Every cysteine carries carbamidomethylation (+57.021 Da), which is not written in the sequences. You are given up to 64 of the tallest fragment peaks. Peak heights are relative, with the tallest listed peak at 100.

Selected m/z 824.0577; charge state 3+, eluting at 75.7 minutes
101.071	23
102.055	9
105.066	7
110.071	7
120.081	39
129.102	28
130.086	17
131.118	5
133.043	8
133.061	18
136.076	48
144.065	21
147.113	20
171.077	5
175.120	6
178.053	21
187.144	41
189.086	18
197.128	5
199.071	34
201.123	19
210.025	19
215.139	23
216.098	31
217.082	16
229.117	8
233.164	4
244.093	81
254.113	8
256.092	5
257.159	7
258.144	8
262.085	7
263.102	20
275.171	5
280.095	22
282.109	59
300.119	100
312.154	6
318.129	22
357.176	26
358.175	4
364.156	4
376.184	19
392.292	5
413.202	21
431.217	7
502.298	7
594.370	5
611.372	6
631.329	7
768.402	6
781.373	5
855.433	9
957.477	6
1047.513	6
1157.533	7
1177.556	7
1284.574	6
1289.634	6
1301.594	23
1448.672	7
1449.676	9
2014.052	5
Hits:
#1 DTTLFDLSQFGSSNTSHENLQK as its M+1 isotope (90%)
PTMs: none | Formula: C105H161N29O40 | Calculated monoisotopic mass: 2468.1456 Da | Explained intensity: 47% | Order not shown by the fragments: F5-Q9, G11-T15, H17-E18, N19-L20
Fragment matches: 101.07 = Q immonium, 102.06 = E immonium, 110.07 = H immonium, 120.08 = F immonium, 129.10 = y1-H2O+, 130.09 = y1-NH3+, 147.11 = y1+, 189.09 = a2+, 199.07 = b2-H2O+, 217.08 = b2+, 257.16 = y2-H2O+, 258.14 = y2-NH3+, 275.17 = y2+, 300.12 = b3-H2O+, 318.13 = b3+, 357.18 = int ENL, 376.18 = y6-NH3++, 413.20 = b4-H2O+, 431.22 = b4+, 502.30 = y4+, 768.40 = y6+, 855.43 = y7+, 1177.56 = y21++, 1284.57 = y12-NH3+, 1301.59 = y12+, 1448.67 = y13+, 1449.68 = y13+ isotope

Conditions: The sample is from Homo sapiens. Conditions of this sample: material: colon tissue; method: LC-MS/MS, Q Exactive HF. enzyme=trypsin. Precursors were fragmented using HCD.